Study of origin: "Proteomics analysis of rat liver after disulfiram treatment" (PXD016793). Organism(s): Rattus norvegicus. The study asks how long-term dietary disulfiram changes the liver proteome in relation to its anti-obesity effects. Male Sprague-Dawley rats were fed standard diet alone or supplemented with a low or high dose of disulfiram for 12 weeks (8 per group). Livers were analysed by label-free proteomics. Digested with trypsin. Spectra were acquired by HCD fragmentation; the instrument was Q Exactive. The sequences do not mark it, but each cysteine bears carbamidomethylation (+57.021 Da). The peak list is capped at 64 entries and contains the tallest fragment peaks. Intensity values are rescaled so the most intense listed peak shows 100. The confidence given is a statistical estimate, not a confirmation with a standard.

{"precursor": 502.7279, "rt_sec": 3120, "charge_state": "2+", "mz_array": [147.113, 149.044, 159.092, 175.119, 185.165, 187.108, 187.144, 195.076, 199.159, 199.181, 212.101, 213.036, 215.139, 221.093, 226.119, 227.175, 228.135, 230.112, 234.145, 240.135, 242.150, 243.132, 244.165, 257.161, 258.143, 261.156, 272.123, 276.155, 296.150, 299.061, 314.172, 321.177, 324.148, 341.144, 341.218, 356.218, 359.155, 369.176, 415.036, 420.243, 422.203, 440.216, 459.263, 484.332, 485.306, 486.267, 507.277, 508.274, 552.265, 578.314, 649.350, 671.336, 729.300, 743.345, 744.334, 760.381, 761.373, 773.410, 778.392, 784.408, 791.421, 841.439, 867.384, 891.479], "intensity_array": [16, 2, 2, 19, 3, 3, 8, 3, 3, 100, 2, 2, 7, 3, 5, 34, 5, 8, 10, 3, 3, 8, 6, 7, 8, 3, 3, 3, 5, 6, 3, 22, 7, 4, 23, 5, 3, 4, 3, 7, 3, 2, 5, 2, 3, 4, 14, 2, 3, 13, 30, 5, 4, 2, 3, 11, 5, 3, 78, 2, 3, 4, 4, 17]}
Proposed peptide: HWEFEEK (90%)
Modified residues: none; Elemental formula: C47H61N11O14; Calculated mass: 1003.4399 Da; Precursor mass error: +1.3 ppm; Backbone bonds with an ion: 5 of 6; Neutral mass: 1003.441 Da; Residues whose order the peaks leave open: F4-E5
Assigned peaks: y1 = 147.113, immonium W = 159.092, y2-H2O = 258.143, y2 = 276.155, a2 = 296.150, b2 = 324.148, y4 = 552.265, b5 = 729.300, y6 = 867.384
Probable second peptide in the scan: LLEAASVSSK, 2+, precursor 502.78. Ions: b2 = 227.175, y2 = 234.145, y3 = 321.177, b3 = 356.218, y4 = 420.243, y5 = 507.277, y6 = 578.314, y7 = 649.350, y8 = 778.392, y9 = 891.479